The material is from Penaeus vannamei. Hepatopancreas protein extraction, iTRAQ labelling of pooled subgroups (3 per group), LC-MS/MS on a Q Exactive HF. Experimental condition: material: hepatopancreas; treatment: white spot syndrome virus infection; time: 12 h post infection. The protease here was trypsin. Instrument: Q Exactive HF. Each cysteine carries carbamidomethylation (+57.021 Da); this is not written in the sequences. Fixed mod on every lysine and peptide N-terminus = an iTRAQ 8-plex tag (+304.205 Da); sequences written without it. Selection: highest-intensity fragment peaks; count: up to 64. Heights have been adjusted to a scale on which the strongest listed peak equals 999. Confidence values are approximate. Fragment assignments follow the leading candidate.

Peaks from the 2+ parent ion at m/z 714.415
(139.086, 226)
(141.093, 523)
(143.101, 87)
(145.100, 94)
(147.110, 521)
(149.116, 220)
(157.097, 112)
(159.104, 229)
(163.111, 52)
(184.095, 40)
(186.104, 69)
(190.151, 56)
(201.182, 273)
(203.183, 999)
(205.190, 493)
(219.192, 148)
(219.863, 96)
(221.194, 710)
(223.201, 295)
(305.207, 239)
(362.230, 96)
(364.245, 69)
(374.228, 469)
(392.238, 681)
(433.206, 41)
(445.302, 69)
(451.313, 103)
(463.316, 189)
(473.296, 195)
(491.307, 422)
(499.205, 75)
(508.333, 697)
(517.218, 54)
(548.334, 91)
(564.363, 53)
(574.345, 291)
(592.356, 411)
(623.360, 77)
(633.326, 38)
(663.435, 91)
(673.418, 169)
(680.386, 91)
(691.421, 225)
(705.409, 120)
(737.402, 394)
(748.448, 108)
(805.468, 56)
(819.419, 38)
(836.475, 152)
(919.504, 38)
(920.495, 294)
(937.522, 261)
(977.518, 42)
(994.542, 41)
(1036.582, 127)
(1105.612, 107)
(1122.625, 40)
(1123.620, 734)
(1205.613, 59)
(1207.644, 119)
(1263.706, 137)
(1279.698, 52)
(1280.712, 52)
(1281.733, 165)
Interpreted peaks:
| m/z | ion |
|---|---|
| 451.313 | y1 |
| 508.333 | y2 |
| 623.360 | y3 |
| 680.386 | y4 |
| 737.402 | y5 |
| 836.475 | y6 |
| 937.522 | y7 |
| 1036.582 | y8 |
| 392.238 | b1 |
| 491.307 | b2 |
| 592.356 | b3 |
| 691.421 | b4 |
| 748.448 | b5 |
| 805.468 | b6 |
| 920.495 | b7 |
| 977.518 | b8 |
| 919.504 | y7-H2O |
| 473.296 | b2-H2O |
| 574.345 | b3-H2O |
| 673.418 | b4-H2O |
| 364.245 | a1 |
| 463.316 | a2 |
| 564.363 | a3 |
| 705.409 | prec-H2O 2+ |
Hits: {"SVTVGGDGK": "firm, 99%"}
Molecular formula: C47[13C]14H106N16[15N]2O20; Monoisotopic mass: 1426.8241 Da; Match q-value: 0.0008; Order not shown by the fragments: none